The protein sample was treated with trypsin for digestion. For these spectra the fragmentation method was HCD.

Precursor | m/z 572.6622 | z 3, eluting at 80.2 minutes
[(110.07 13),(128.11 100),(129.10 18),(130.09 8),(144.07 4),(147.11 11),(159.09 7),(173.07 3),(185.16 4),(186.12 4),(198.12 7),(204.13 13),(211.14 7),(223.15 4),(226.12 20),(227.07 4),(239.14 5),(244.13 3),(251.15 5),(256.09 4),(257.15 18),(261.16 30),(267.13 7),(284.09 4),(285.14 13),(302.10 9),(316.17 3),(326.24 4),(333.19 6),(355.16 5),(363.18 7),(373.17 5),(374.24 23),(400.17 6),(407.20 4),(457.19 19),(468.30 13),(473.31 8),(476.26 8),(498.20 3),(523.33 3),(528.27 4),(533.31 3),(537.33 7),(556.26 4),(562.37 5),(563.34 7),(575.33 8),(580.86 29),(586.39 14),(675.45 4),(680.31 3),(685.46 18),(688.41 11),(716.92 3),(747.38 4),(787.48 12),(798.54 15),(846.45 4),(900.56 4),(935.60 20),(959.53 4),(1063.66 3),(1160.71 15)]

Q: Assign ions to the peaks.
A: 147.11: y1, 204.13: y2, 261.16: y3, 374.24: y4, 473.31: y5, 586.39: y6, 685.46: y7, 798.54: y8, 935.60: y9, 468.30: y9++, 1063.66: y10, 1160.71: y11, 580.86: y11++, 285.14: b2, 400.17: b3, 457.19: b4, 556.26: b5, 129.10: y1-H2O, 130.09: y1-NH3, 186.12: y2-H2O, 244.13: y3-NH3, 267.13: b2-H2O, 128.11: a1, 257.15: a2, 528.27: a5, 198.12: int(PQ-CO), 223.15: int(HL-CO), 226.12: int(PQ), 251.15: int(HL), 284.09: int(EDG-H2O), 302.10: int(EDG), 326.24: int(LVL), 363.18: int(PQH), 476.26: int(PQHL), 575.33: int(PQHLV), 688.41: int(PQHLVL), 110.07: immonium H

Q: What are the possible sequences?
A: (+42.01)-IEDGVPQHLVLVLGGK
Confidence in the match: 0.99

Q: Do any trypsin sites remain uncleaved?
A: No missed cleavages.

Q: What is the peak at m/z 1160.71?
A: Ion: y11. m/z: 1160.71. Corresponds to the last 11 residues (PQHLVLVLGGK), charge 1+.